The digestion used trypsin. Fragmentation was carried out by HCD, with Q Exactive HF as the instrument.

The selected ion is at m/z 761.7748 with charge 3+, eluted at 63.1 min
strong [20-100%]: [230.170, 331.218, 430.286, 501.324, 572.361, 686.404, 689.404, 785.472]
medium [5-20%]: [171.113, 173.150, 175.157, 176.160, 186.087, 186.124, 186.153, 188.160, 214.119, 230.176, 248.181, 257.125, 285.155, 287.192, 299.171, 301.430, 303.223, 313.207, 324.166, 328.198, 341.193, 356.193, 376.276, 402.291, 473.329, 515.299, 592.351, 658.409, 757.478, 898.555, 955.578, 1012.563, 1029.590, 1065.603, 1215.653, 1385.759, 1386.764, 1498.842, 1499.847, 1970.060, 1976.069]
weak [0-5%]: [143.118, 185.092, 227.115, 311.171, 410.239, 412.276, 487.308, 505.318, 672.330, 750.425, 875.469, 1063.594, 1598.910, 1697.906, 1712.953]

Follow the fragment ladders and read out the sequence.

Since the precursor at m/z 761.7748 has charge 3+, its neutral mass is 2282.303 Da.

y series read C-terminus first; origin at water plus a proton (19.018):
y1 376.276: +357.258 = K(+229.16)
y2 505.318: +129.042 = E
y3 592.351: +87.033 = S
y4 689.404: +97.053 = P
y(n) 1029.590: +340.186 = a gap, not read here
y(n) 1215.653: +186.063 = maybe W, or A + D, or E + G; order not shown
y(n) 1385.759: +170.106 = maybe A + V, or G + L/I; order not shown
y(n) 1498.842: +113.083 = L/I
Last y -> MH+ (whole peptide): 784.47 = a gap, not read here

b series, read from the N-terminus, starting from a proton (1.007):
b1 331.218: +330.211 = T with the terminal +229.16
b2 430.286: +99.068 = V
b3 501.324: +71.038 = A
b4 572.361: +71.037 = A
b5 686.404: +114.043 = N
b6 785.472: +99.068 = V
b7 898.555: +113.083 = L/I
b8 955.578: +57.023 = G

Joining the ladders at b 955.578 and y 1215.653: 113.09 = L/I

These steps get as far as (+229.16)-TVAANVLGL[186.063 Da][340.186 Da]PSEK(+229.16), leaving the gaps open. L is written for L/I.

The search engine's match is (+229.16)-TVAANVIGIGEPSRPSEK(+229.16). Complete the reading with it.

GE weighs 186.064, for the gap of 186.063.
PSR weighs 340.186, for the gap of 340.186.
Total: 2282.300 Da calculated, 2282.303 Da from the precursor.

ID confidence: 99%
Assigned peaks: 143.12 = internal VA-CO; 171.11 = internal VA; 185.09 = internal PS; 186.09 = internal AN; 186.12 = internal NV-CO; 214.12 = internal NV; 230.17 = tag ion; 257.13 = internal AAN; 285.16 = internal ANV; 303.22 = a1; 331.22 = b1; 341.19 = internal PSR; 356.19 = internal VAAN; 376.28 = y1; 402.29 = a2; 412.28 = b2-H2O; 430.29 = b2; 473.33 = a3; 487.31 = y2-H2O; 501.32 = b3; 505.32 = y2; 515.30 = y7²⁺; 572.36 = b4; 592.35 = y3; 658.41 = a5; 686.40 = b5; 689.40 = y4; 757.48 = a6; 785.47 = b6; 898.56 = b7; 955.58 = b8; 1012.56 = y7-NH3; 1029.59 = y7; 1215.65 = y9; 1385.76 = y11; 1386.76 = y11 M+1; 1498.84 = y12; 1499.85 = y12 M+1